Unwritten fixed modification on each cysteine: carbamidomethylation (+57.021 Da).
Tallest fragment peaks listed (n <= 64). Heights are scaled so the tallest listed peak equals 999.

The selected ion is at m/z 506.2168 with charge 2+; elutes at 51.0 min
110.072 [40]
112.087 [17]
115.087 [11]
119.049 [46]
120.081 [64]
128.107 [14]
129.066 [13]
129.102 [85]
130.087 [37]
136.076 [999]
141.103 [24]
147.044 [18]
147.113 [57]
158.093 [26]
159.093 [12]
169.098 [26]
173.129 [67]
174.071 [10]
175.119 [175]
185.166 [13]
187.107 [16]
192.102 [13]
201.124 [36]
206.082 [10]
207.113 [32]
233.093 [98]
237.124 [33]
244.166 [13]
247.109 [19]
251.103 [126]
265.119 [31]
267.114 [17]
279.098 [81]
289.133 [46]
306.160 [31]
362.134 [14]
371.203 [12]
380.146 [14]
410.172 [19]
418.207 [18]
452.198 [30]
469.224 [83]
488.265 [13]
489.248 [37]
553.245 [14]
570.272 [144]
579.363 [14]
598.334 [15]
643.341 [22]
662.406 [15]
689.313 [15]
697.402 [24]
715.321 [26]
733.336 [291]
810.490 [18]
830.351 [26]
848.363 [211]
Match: YDYTYMR
Chance of being right: 99%
PTMs: none | Chemical formula: C46H62N10O14S | Theoretical neutral mass: 1010.4168 Da | Error: +2.3 ppm | Matched intensity: 71% | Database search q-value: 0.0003
Matched peaks: [(112.087, "immonium R-NH3"), (136.076, "immonium Y"), (158.093, "y1-NH3"), (175.119, "y1"), (237.124, "int. YT-CO"), (247.109, "int. YT-H2O"), (251.103, "a2"), (265.119, "int. YT"), (279.098, "b2"), (289.133, "y2-NH3"), (306.160, "y2"), (362.134, "int. DYT-H2O"), (380.146, "int. DYT"), (452.198, "y3-NH3"), (469.224, "y3"), (553.245, "y4-NH3"), (570.272, "y4"), (715.321, "y5-H2O"), (733.336, "y5"), (830.351, "y6-H2O"), (848.363, "y6")]

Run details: Source species: Bombyx mori. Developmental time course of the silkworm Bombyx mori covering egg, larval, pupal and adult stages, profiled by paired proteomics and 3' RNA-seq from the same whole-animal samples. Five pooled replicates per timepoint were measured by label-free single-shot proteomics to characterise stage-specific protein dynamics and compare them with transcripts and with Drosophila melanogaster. Sample conditions: material: whole animal; time: pupa, day 3 post-pupation; stage: pupa. Proteins were subjected to digestion with trypsin. Instrument used: Orbitrap Exploris 480. Fragmentation used: HCD.